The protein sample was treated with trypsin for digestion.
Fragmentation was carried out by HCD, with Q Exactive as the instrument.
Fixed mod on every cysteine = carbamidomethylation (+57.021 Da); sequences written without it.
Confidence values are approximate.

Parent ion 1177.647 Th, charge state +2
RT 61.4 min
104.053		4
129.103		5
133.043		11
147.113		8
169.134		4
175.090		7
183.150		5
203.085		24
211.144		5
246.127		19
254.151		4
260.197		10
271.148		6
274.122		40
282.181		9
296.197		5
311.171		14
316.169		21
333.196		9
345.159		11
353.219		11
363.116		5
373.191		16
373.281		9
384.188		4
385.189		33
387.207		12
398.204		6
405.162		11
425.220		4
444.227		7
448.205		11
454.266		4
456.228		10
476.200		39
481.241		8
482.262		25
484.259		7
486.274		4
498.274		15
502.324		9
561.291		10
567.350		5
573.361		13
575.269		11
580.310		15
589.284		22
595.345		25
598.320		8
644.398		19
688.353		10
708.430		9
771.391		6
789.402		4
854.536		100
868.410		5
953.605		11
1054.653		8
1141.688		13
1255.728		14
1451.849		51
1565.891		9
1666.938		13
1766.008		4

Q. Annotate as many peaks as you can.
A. 854.536: y8; 1451.849: y14; 274.122: int(IC); 476.200: b4; 482.262: int(PIAAE); 595.345: int(PIAAEI); 203.085: b2; 589.284: b5; 316.169: b3; 246.127: int(IC-CO); 644.398: y6; 373.191: int(CIV); 311.171: int(NPV); 1255.728: y12; 573.361: y5; 1141.688: y11; 1666.938: y16; 387.207: int(ICI); 353.219: int(PIAA); 405.162: int(MIC); 448.205: a4; 133.043: imm C(cam); 953.605: y9; 260.197: y2; 688.353: b6; 561.291: a5; 502.324: y4; 1565.891: y15; 373.281: y3; 282.181: int(PIA); 598.320: int(PVNSTV); 1054.653: y10; 147.113: y1; 175.090: a2; 398.204: int(PVNS); 771.391: b7-H2O; 129.103: y1-H2O; 183.150: int(PI-CO); 211.144: int(PI); 1766.008: y17; 789.402: b7; 104.053: imm M; 486.274: int(ICIV)

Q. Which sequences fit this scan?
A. AMICIVTNPVNSTVPIAAEILK [0.99]

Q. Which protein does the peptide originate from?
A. Malate dehydrogenase, mitochondrial (A0A1I8JSD7), residues 211 to 232 (shared; other genes: 8).

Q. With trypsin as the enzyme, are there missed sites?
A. No.

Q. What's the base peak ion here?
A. You are looking at y8 at m/z 854.536, which corresponds to the last 8 residues (PIAAEILK), charge 1+.

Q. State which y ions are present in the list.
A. y1, y2, y3, y4, y5, y6, y8, y9, y10, y11, y12, y14, y15, y16 and y17.